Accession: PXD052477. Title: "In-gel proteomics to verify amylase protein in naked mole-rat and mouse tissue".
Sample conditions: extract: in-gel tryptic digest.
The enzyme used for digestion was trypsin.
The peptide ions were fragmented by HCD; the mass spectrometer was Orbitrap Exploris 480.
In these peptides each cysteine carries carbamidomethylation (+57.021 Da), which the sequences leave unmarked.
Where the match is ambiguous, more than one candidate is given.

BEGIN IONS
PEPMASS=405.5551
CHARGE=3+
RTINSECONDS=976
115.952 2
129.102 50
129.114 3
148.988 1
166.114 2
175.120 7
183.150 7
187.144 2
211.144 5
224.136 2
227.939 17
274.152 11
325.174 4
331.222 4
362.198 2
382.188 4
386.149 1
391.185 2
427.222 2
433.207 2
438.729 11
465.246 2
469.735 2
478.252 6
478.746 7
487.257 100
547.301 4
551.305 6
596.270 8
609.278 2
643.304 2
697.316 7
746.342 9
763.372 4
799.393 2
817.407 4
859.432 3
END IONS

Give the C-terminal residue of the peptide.
R, arginine.

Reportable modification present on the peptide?
Yes. Present: acetylation on the N-terminus.

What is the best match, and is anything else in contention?
[Acetyl]-AKPLTDSERR
Probability correct: 99%

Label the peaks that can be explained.
y1	175.120
y2	331.222
y2^2+	166.114
y4	547.301
y4^2+	274.152
y6	763.372
y6^2+	382.188
y7^2+	438.729
y8^2+	487.257
y8^3+	325.174
y9^2+	551.305
y6-NH3	746.342
y7-NH3	859.432
y8-H2O^2+	478.252
y8-NH3^2+	478.746
b2-H2O	224.136
internal PL-CO	183.150
internal PL	211.144
internal PLTD	427.222
imm R	129.114